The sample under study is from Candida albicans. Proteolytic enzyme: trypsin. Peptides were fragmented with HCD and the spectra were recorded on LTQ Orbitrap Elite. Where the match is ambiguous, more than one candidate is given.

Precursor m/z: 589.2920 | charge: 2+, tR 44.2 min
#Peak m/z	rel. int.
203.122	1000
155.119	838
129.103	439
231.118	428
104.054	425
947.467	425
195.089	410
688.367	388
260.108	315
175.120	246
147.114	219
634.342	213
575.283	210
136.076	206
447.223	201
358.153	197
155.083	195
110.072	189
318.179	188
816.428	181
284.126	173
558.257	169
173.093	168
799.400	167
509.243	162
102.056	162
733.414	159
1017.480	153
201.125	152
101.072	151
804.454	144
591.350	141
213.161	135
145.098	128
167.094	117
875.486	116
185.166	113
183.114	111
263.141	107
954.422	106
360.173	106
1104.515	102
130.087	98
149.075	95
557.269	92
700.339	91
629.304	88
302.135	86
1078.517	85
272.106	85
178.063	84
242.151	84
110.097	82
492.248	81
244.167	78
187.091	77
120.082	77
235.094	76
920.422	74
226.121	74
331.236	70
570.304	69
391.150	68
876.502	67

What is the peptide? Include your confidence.
VMMQIQEGNK (prob. 99%)

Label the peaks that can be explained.
imm(Q) = 101.072, imm(E) = 102.056, imm(M) = 104.054, y1-18 = 129.103, y1-17 = 130.087, y1 = 147.114, a2 = 203.122, b2 = 231.118, y3 = 318.179, internal-MMQ = 391.150, y4 = 447.223, y5-18 = 557.269, y5-17 = 558.257, y5 = 575.283, y6 = 688.367, y7-17 = 799.400, y7 = 816.428, y8 = 947.467, y9 = 1078.517